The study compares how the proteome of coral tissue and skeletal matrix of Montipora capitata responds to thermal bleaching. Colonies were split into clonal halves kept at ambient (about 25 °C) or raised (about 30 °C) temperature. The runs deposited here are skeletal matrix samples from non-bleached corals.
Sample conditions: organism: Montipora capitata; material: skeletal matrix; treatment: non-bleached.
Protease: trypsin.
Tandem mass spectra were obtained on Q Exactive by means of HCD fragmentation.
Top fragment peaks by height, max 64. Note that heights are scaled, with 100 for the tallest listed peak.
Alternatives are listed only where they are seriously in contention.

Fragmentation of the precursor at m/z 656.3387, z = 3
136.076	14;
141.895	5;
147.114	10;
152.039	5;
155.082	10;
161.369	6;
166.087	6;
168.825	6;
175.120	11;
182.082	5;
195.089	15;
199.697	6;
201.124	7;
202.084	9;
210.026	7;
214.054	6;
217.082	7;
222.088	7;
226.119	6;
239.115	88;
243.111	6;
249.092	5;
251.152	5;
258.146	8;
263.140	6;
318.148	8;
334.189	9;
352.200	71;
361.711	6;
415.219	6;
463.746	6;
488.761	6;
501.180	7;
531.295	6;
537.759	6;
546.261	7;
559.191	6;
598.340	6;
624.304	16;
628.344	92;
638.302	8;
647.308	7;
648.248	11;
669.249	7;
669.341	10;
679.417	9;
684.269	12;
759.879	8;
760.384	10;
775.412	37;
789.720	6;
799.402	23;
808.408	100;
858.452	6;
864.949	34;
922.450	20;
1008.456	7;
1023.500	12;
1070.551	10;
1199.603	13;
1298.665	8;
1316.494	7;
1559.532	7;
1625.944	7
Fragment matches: y1 (147.114), y5 (679.417), y8 (1070.551), y9 (1199.603), y10 (1298.665), y12^2+ (759.879), y13^2+ (808.408), y14^2+ (864.949), b2 (239.115), b3 (352.200), b6 (669.341), y2-H2O (258.146), y13-H2O^2+ (799.402), b3-H2O (334.189), int PG (155.082), int HL (251.152), int YV (263.140), int PGY (318.148), int PGYVE (546.261), Y immonium (136.076), y12^2+ isotope (760.384)
Top candidate: THLPGYVEDFEKFKEK (99%)
Elemental formula: C92H135N21O27 | Calculated mass: 1965.9836 Da | Precursor mass error: +5.4 ppm | Bonds covered: 8 of 15 | Neutral mass: 1965.994 Da | Stretches of unproven order: T1-H2, G5-Y6, D9-E11, K12-E15